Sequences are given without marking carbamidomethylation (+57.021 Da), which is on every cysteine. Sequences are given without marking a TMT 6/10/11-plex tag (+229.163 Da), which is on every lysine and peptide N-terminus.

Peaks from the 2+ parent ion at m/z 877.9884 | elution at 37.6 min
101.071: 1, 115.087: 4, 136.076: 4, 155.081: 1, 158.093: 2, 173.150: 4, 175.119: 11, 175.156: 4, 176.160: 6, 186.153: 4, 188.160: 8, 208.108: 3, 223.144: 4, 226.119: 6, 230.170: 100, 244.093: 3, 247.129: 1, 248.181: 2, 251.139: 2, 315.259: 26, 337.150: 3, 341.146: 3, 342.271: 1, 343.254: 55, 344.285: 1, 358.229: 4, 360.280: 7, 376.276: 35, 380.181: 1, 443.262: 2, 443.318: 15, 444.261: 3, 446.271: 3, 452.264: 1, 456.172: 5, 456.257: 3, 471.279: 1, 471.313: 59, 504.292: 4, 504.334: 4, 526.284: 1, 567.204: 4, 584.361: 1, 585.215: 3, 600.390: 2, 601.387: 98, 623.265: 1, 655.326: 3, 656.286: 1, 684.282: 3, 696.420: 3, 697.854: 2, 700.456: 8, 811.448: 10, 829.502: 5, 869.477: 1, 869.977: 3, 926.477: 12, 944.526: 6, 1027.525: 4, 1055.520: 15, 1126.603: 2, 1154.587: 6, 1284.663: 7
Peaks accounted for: y1 +K at 376.276, y2 +Q at 504.334, y3 +P at 601.387, y4 +V at 700.456, y5 +E at 829.502, y6 +D at 944.526, y9 +PQD at 1284.663, b1 +L at 343.254, b2 +Q at 471.313, b4 +PQ at 696.420, b5 +D at 811.448, b6 +D at 926.477, b7 +E at 1055.520, b8 +V at 1154.587, y3-NH3 at 584.361, y10-H2O++ at 697.854, a1 at 315.259, a2 at 443.318, a7 at 1027.525, parent-NH3++ at 869.477, internal QP at 226.119, internal QD at 244.093, internal PQD at 341.146, internal PQDD at 456.172, internal PQDDE at 585.215, internal PQDDEV at 684.282, imm. Q at 101.071, whole tag at 230.170
Candidates, best first: {"LQPQDDEVPQK": "secure, 99%"}
PTMs: only the fixed ones; Calculated mass: 1753.9616 Da; Share of listed intensity explained: 81%; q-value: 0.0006; Protein: mRNA cap guanine-N(7) methyltransferase (Rnmt, Q9D0L8); Residues: 116-126

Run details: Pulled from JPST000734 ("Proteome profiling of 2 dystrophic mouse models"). The sample comes from Mus musculus. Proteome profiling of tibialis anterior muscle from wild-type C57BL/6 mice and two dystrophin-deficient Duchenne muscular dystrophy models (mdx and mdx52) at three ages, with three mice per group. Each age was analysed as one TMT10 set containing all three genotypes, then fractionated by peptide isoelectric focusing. Recorded for this sample: strain: C57BL/6 background; material: tibialis anterior muscle; health: mixed: healthy and Duchenne muscular dystrophy models; time: 16 weeks of age; multiplexed genotypes: wild type, mdx, mdx52 (3 mice each); fraction: IEF fraction 22. The proteins had been digested by trypsin. Acquisition: HCD on Q Exactive.